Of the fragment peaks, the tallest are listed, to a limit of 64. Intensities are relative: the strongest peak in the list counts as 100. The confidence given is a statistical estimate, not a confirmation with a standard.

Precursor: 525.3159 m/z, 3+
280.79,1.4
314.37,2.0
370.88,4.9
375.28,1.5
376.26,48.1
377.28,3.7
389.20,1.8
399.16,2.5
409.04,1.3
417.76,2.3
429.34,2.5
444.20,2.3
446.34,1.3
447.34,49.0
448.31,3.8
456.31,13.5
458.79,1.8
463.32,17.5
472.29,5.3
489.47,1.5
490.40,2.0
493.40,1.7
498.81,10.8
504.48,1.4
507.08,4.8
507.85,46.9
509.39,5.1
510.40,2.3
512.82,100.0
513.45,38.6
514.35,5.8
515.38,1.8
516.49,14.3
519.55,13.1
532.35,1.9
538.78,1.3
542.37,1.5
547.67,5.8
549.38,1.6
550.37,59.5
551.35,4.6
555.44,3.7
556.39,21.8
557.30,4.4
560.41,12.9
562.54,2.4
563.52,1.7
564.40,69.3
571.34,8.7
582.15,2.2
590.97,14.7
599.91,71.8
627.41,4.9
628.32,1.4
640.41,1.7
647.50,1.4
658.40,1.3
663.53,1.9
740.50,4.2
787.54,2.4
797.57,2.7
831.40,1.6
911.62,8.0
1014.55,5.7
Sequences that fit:
- (+229.16)-NNLSLGDALAK(+229.16): high, 99%
Modifications: a TMT 6/10/11-plex tag on the N-terminus and a TMT 6/10/11-plex tag on K11; Theoretical neutral mass: 1572.9241 Da; Precursor error: +1.1 ppm; Cleavages seen: 5 of 10; Order not fixed by the main ion series: N1-L3, S4-D7
Peaks accounted for:
m/z 376.26: y1
m/z 447.34: y2
m/z 560.41: y3
m/z 571.34: b3
m/z 472.29: b7^2
m/z 1014.55: b8
m/z 507.85: b8^2
m/z 564.40: b9^2
m/z 599.91: b10^2
m/z 429.34: y2-H2O
m/z 463.32: b7-H2O^2
m/z 498.81: b8-H2O^2
m/z 555.44: b9-H2O^2
m/z 590.97: b10-H2O^2
m/z 519.55: parent-H2O^3
m/z 448.31: y2 isotope

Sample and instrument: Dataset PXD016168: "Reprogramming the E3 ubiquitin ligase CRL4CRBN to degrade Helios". This one is from Homo sapiens. Experimental condition: run type: fraction series; strain: Jurkat; material: cells; health: T-cell acute lymphoblastic leukemia cell line; time: 4 hours; tmt channels: vehicle (DMSO) x3, ALV1 1 µM, ALV2 1 µM; fraction: 9. Protease used: trypsin. Mass spectrometer Orbitrap Fusion Lumos, fragmentation CID. MS2 resolution: low (0.5 m/z tolerance).